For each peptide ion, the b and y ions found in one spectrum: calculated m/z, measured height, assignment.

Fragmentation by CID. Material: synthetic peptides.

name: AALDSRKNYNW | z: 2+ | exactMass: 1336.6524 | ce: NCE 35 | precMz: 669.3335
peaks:
205.097 -> 5 <y1>
256.166 -> 10 <b3>
307.666 -> 1 <b6 2+>
319.140 -> 23 <y2>
362.674 -> 1 <y5 2+>
371.193 -> 18 <b4>
428.735 -> 9 <b8 2+>
440.725 -> 2 <y6 2+>
458.225 -> 9 <b5>
482.203 -> 9 <y3>
484.241 -> 99 <y7 2+>
510.267 -> 30 <b9 2+>
541.754 -> 32 <y8 2+>
567.289 -> 100 <b10 2+>
596.246 -> 12 <y4>
598.296 -> 85 <y9 2+>
614.326 -> 31 <b6>
633.815 -> 34 <y10 2+>
724.341 -> 17 <y5>
742.421 -> 55 <b7>
856.464 -> 44 <b8>
880.442 -> 10 <y6>
967.474 -> 56 <y7>
1019.527 -> 63 <b9>
1082.501 -> 30 <y8>
1133.570 -> 9 <b10>
1195.585 -> 10 <y9>
1266.623 -> 1 <y10>
$$$$

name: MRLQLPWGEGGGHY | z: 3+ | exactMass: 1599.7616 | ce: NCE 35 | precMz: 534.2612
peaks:
160.074 -> 1 <y2 2+>
182.081 -> 1 <y1>
201.120 -> 1 <b3 2+>
217.095 -> 1 <y4 2+>
265.149 -> 1 <b4 2+>
288.149 -> 1 <b2>
310.127 -> 1 <y6 2+>
319.140 -> 1 <y2>
321.691 -> 7 <b5 2+>
338.638 -> 8 <y7 2+>
370.218 -> 12 <b6 2+>
376.162 -> 2 <y3>
401.233 -> 1 <b3>
433.183 -> 8 <y4>
463.257 -> 33 <b7 2+>
480.204 -> 100 <y9 2+>
490.204 -> 29 <y5>
491.768 -> 14 <b8 2+>
529.292 -> 10 <b4>
556.289 -> 33 <b9 2+>
584.800 -> 6 <b10 2+>
613.311 -> 2 <b11 2+>
619.247 -> 10 <y6>
641.822 -> 1 <b12 2+>
642.376 -> 43 <b5>
657.317 -> 2 <y12 2+>
676.269 -> 31 <y7>
710.351 -> 5 <b13 2+>
735.368 -> 2 <y13 2+>
739.428 -> 1 <b6>
862.348 -> 8 <y8>
925.508 -> 6 <b7>
959.401 -> 9 <y9>
982.529 -> 2 <b8>
1072.485 -> 1 <y10>
$$$$

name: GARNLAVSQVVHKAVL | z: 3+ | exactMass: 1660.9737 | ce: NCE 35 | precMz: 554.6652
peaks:
200.109 -> 1 <b4 2+>
231.170 -> 4 <y2>
284.184 -> 3 <y5 2+>
285.167 -> 1 <b3>
292.169 -> 2 <b6 2+>
302.207 -> 1 <y3>
333.719 -> 5 <y6 2+>
341.703 -> 4 <b7 2+>
383.253 -> 6 <y7 2+>
385.219 -> 8 <b8 2+>
399.210 -> 3 <b4>
430.302 -> 6 <y4>
447.282 -> 4 <y8 2+>
449.249 -> 9 <b9 2+>
490.798 -> 13 <y9 2+>
498.783 -> 18 <b10 2+>
512.294 -> 8 <b5>
540.332 -> 11 <y10 2+>
548.317 -> 28 <b11 2+>
567.361 -> 9 <y5>
575.851 -> 1 <y11 2+>
583.331 -> 13 <b6>
616.847 -> 4 <b12 2+>
632.393 -> 2 <y12 2+>
666.430 -> 19 <y6>
680.894 -> 18 <b13 2+>
682.399 -> 27 <b7>
689.414 -> 3 <y13 2+>
716.413 -> 40 <b14 2+>
765.498 -> 100 <y7>
765.947 -> 61 <b15 2+>
767.465 -> 9 <y14 2+>
769.432 -> 5 <b8>
802.983 -> 4 <y15 2+>
893.557 -> 2 <y8>
897.490 -> 8 <b9>
980.589 -> 3 <y9>
996.559 -> 3 <b10>
1079.657 -> 1 <y10>
1095.627 -> 2 <b11>
1232.686 -> 1 <b12>
$$$$

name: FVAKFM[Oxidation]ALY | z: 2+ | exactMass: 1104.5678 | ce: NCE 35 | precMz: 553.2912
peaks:
182.081 -> 23 <y1>
247.144 -> 20 <b2>
295.165 -> 8 <y2>
297.176 -> 1 <b5 2+>
318.181 -> 4 <b3>
366.202 -> 3 <y3>
370.694 -> 1 <b6 2+>
406.212 -> 21 <b7 2+>
430.223 -> 1 <y7 2+>
446.276 -> 3 <b4>
462.754 -> 100 <b8 2+>
513.238 -> 2 <y4>
593.345 -> 2 <b5>
660.306 -> 4 <y5>
740.380 -> 9 <b6>
788.401 -> 5 <y6>
811.417 -> 42 <b7>
859.438 -> 56 <y7>
924.501 -> 78 <b8>
958.507 -> 1 <y8>
$$$$

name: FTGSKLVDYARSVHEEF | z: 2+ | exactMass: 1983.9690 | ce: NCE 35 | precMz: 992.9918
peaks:
295.129 -> 1 <y2>
306.145 -> 1 <b3>
393.177 -> 3 <b4>
424.171 -> 2 <y3>
506.261 -> 1 <b9 2+>
521.272 -> 5 <b5>
561.230 -> 17 <y4>
569.270 -> 1 <y9 2+>
634.356 -> 11 <b6>
660.299 -> 2 <y5>
663.346 -> 1 <b12 2+>
712.880 -> 2 <b13 2+>
732.859 -> 1 <y12 2+>
733.424 -> 15 <b7>
747.331 -> 5 <y6>
781.410 -> 25 <b14 2+>
796.907 -> 5 <y13 2+>
840.423 -> 5 <y14 2+>
845.931 -> 72 <b15 2+>
848.451 -> 47 <b8>
868.934 -> 15 <y15 2+>
903.432 -> 11 <y7>
910.452 -> 100 <b16 2+>
919.458 -> 15 <y16 2+>
974.469 -> 18 <y8>
1011.515 -> 3 <b9>
1082.552 -> 5 <b10>
1137.532 -> 70 <y9>
1238.653 -> 8 <b11>
1252.559 -> 37 <y10>
1325.685 -> 4 <b12>
1351.628 -> 27 <y11>
1424.753 -> 29 <b13>
1464.712 -> 20 <y12>
1561.812 -> 4 <b14>
1592.807 -> 2 <y13>
1679.839 -> 1 <y14>
1690.855 -> 1 <b15>
1736.860 -> 1 <y15>
1837.908 -> 1 <y16>
$$$$

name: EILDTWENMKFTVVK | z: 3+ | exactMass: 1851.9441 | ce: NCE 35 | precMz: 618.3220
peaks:
223.652 -> 1 <y4 2+>
243.134 -> 2 <b2>
297.186 -> 1 <y5 2+>
345.250 -> 1 <y3>
356.218 -> 1 <b3>
361.234 -> 1 <y6 2+>
426.754 -> 2 <y7 2+>
446.297 -> 1 <y4>
471.245 -> 2 <b4>
483.776 -> 6 <y8 2+>
548.297 -> 17 <y9 2+>
572.293 -> 2 <b5>
593.366 -> 3 <y5>
641.337 -> 29 <y10 2+>
691.860 -> 65 <y11 2+>
704.334 -> 1 <b11 2+>
721.461 -> 1 <y6>
749.374 -> 100 <y12 2+>
754.858 -> 1 <b12 2+>
758.372 -> 1 <b6>
804.392 -> 1 <b13 2+>
805.916 -> 40 <y13 2+>
853.927 -> 1 <b14 2+>
862.458 -> 3 <y14 2+>
966.544 -> 1 <y8>
1001.457 -> 1 <b8>
$$$$

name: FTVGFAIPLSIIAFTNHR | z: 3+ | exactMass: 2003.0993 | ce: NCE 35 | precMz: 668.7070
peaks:
249.123 -> 6 <b2>
264.138 -> 1 <y4 2+>
312.178 -> 1 <y2>
348.192 -> 1 <b3>
373.191 -> 1 <y6 2+>
405.213 -> 3 <b4>
426.221 -> 1 <y3>
429.733 -> 1 <y7 2+>
486.275 -> 1 <y8 2+>
527.268 -> 1 <y4>
529.791 -> 1 <y9 2+>
552.282 -> 6 <b5>
586.333 -> 17 <y10 2+>
623.319 -> 4 <b6>
634.859 -> 30 <y11 2+>
674.337 -> 2 <y5>
691.401 -> 32 <y12 2+>
726.920 -> 67 <y13 2+>
736.403 -> 2 <b7>
745.374 -> 2 <y6>
800.454 -> 37 <y14 2+>
828.965 -> 100 <y15 2+>
833.456 -> 1 <b8>
858.458 -> 2 <y7>
878.499 -> 94 <y16 2+>
915.501 -> 1 <b17 2+>
929.023 -> 8 <y17 2+>
946.540 -> 1 <b9>
971.542 -> 1 <y8>
1033.572 -> 1 <b10>
1058.574 -> 1 <y9>
1146.656 -> 1 <b11>
1171.658 -> 1 <y10>
1259.740 -> 1 <b12>
1268.711 -> 3 <y11>
1330.777 -> 1 <b13>
1381.795 -> 1 <y12>
1477.845 -> 1 <b14>
$$$$

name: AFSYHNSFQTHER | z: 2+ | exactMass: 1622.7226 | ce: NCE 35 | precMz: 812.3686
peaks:
304.162 -> 5 <y2>
306.145 -> 4 <b3>
360.659 -> 1 <b6 2+>
404.175 -> 1 <b7 2+>
409.201 -> 1 <y6 2+>
441.220 -> 14 <y3>
469.208 -> 1 <b4>
509.739 -> 3 <y8 2+>
542.268 -> 27 <y4>
578.268 -> 55 <y9 2+>
592.262 -> 1 <b10 2+>
606.267 -> 25 <b5>
659.800 -> 22 <y10 2+>
660.791 -> 18 <b11 2+>
670.327 -> 22 <y5>
720.310 -> 23 <b6>
776.850 -> 7 <y12 2+>
807.342 -> 1 <b7>
817.395 -> 12 <y6>
904.427 -> 57 <y7>
954.410 -> 9 <b8>
1018.470 -> 100 <y8>
1082.469 -> 17 <b9>
1155.529 -> 42 <y9>
1183.517 -> 5 <b10>
1318.592 -> 4 <y10>
1320.576 -> 7 <b11>
1405.624 -> 5 <y11>
1449.618 -> 12 <b12>
1552.693 -> 1 <y12>
$$$$

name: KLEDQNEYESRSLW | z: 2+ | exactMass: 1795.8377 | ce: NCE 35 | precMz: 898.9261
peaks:
318.181 -> 1 <y2>
371.229 -> 6 <b3>
405.213 -> 1 <y3>
429.204 -> 1 <b7 2+>
486.256 -> 37 <b4>
510.735 -> 1 <b8 2+>
535.251 -> 1 <y8 2+>
561.314 -> 7 <y4>
575.257 -> 1 <b9 2+>
592.273 -> 1 <y9 2+>
614.314 -> 3 <b5>
618.773 -> 1 <b10 2+>
648.346 -> 55 <y5>
656.302 -> 1 <y10 2+>
696.823 -> 15 <b11 2+>
713.815 -> 2 <y11 2+>
728.357 -> 4 <b6>
740.339 -> 9 <b12 2+>
777.389 -> 22 <y6>
778.337 -> 8 <y12 2+>
796.881 -> 100 <b13 2+>
834.879 -> 3 <y13 2+>
857.400 -> 13 <b7>
940.452 -> 40 <y7>
1020.463 -> 9 <b8>
1069.495 -> 19 <y8>
1149.506 -> 26 <b9>
1183.538 -> 28 <y9>
1236.538 -> 4 <b10>
1311.596 -> 58 <y10>
1392.639 -> 3 <b11>
1426.623 -> 24 <y11>
1479.671 -> 1 <b12>
1555.666 -> 21 <y12>
1592.755 -> 1 <b13>
1668.750 -> 12 <y13>
$$$$

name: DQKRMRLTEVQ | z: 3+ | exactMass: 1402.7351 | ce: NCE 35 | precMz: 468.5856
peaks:
147.076 -> 6 <y1>
244.093 -> 1 <b2>
246.145 -> 1 <y2>
330.168 -> 1 <b5 2+>
372.188 -> 1 <b3>
373.214 -> 1 <y6 2+>
375.187 -> 1 <y3>
408.219 -> 1 <b6 2+>
438.734 -> 1 <y7 2+>
476.235 -> 1 <y4>
515.285 -> 1 <b8 2+>
516.785 -> 1 <y8 2+>
528.289 -> 1 <b4>
579.806 -> 30 <b9 2+>
580.832 -> 7 <y9 2+>
589.319 -> 2 <y5>
629.340 -> 100 <b10 2+>
659.329 -> 1 <b5>
745.420 -> 1 <y6>
815.430 -> 1 <b6>
876.461 -> 1 <y7>
928.515 -> 1 <b7>
1029.562 -> 1 <b8>
1032.562 -> 1 <y8>
1160.657 -> 1 <y9>
$$$$

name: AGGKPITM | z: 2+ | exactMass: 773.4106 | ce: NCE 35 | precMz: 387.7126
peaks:
129.066 -> 5 <b2>
150.058 -> 43 <y1>
186.087 -> 2 <b3>
206.121 -> 1 <b5 2+>
251.106 -> 29 <y2>
262.663 -> 1 <b6 2+>
295.173 -> 1 <y5 2+>
313.187 -> 13 <b7 2+>
314.182 -> 6 <b4>
323.683 -> 1 <y6 2+>
352.194 -> 1 <y7 2+>
411.235 -> 1 <b5>
461.243 -> 8 <y4>
524.319 -> 36 <b6>
589.338 -> 1 <y5>
625.367 -> 100 <b7>
646.359 -> 19 <y6>
703.381 -> 6 <y7>
$$$$